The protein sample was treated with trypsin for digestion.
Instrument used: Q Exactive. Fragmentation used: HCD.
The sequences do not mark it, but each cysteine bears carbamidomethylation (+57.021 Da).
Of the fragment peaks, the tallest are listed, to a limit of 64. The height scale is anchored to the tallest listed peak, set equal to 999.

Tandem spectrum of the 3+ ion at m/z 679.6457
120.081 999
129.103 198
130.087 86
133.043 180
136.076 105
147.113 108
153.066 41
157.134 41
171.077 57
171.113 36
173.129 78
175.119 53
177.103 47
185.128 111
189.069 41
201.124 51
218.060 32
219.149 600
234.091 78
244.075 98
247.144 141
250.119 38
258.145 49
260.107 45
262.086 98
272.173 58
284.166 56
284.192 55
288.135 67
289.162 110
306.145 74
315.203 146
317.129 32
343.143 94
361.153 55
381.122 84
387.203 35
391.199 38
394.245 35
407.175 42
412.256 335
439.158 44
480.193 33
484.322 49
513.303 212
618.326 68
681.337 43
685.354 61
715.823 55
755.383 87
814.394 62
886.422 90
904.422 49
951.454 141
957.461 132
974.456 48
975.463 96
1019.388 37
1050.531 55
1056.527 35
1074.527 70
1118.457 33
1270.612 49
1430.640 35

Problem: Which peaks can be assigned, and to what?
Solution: [(147.11, "y1 +K"), (315.20, "y3 +PA"), (412.26, "y4 +P"), (513.30, "y5 +T"), (685.35, "y7 +GD"), (814.39, "y8 +E"), (951.45, "y9 +H"), (1050.53, "y10 +V"), (1270.61, "y12 +GY"), (1430.64, "y13 +C"), (715.82, "y13++"), (247.14, "b2 +FV"), (407.18, "b3 +C"), (129.10, "y1-H2O"), (130.09, "y1-NH3"), (201.12, "y2-NH3"), (394.25, "y4-H2O"), (219.15, "a2"), (218.06, "int CG"), (234.09, "int CT-CO"), (244.08, "int CT-H2O"), (260.11, "int VC"), (262.09, "int CT"), (317.13, "int VCG"), (343.14, "int VCT-H2O"), (361.15, "int VCT"), (381.12, "int CGY"), (439.16, "int HEGD"), (480.19, "int VCGY"), (120.08, "F immonium"), (133.04, "C(cam) immonium"), (136.08, "Y immonium")]

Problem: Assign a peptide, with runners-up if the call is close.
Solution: FVCTVCGYVHEGDTPPAK [99%]